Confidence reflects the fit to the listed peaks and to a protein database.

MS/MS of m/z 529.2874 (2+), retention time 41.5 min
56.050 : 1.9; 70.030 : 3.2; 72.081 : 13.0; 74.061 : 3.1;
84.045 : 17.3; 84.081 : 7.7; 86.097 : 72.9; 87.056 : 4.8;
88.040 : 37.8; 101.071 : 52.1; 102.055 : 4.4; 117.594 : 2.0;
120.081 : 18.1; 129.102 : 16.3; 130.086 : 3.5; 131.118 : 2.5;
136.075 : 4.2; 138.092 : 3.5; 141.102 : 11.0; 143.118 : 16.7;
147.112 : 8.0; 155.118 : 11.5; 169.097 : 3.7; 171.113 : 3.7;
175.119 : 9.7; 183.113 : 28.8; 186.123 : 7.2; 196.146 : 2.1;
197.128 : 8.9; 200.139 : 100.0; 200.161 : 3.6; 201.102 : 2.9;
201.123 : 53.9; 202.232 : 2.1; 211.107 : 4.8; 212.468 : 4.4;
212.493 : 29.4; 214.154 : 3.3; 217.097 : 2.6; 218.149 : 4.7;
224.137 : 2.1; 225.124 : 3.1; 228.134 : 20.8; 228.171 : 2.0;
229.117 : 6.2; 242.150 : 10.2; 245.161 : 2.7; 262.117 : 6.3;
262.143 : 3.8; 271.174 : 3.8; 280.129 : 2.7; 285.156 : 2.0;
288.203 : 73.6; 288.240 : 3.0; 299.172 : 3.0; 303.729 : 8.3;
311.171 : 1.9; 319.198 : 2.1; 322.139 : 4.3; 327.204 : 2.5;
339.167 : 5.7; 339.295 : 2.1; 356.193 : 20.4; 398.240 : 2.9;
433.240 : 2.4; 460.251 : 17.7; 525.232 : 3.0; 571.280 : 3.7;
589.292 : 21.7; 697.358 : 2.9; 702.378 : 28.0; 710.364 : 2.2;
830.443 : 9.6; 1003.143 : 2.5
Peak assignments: immonium E-H2O = 84.045; immonium L/I = 86.097; a1 = 87.056; immonium D = 88.040; immonium Q = 101.071; immonium E = 102.055; y1 = 175.119; a2 = 200.139; int(DL-CO) = 201.123; b2-NH3 = 211.107; int(LQ-CO) = 214.154; b2 = 228.134; int(DL) = 229.117; int(LQ) = 242.150; y2-NH3 = 271.174; y2 = 288.203; b3-NH3 = 339.167; b3 = 356.193; y4 = 460.251; y5-H2O = 571.280; y5 = 589.292; y6 = 702.378; y7 = 830.443
Potential peptides:
- NLQLEGDLR	almost certain
Formula: C44H76N14O16
Monoisotopic mass: 1056.5564 Da
Mass error: +3.7 ppm
Explained intensity: 66%
Backbone bonds with an ion: 6 of 8
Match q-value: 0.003
Protein: Small ribosomal subunit protein uS13 (rpsM, A0A3F3HFI0)
Protein positions: 64-72
Species: Fructobacillus tropaeoli
Observed mass: 1056.560 Da
Stretches of unproven order: N1-L2, G6-D7

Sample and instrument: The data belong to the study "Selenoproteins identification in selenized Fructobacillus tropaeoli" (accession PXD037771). organism=Fructobacillus tropaeoli. Cell-free extract separated by SEC (Superdex 200) with ICP-MS detection of Se; main peak collected, reduced (DTT), alkylated (iodoacetamide), trypsin digested on filter; nanoLC C18 90 min gradient, Q Exactive HF MS/MS. The sample: strain: CRL 2034; material: cell-free extract; medium: MRSf; time: 24 h growth; extract: size-exclusion chromatography selenium peak fraction, trypsin digest. For digestion, trypsin was used. Peptides were fragmented with HCD and the spectra were recorded on Q Exactive HF.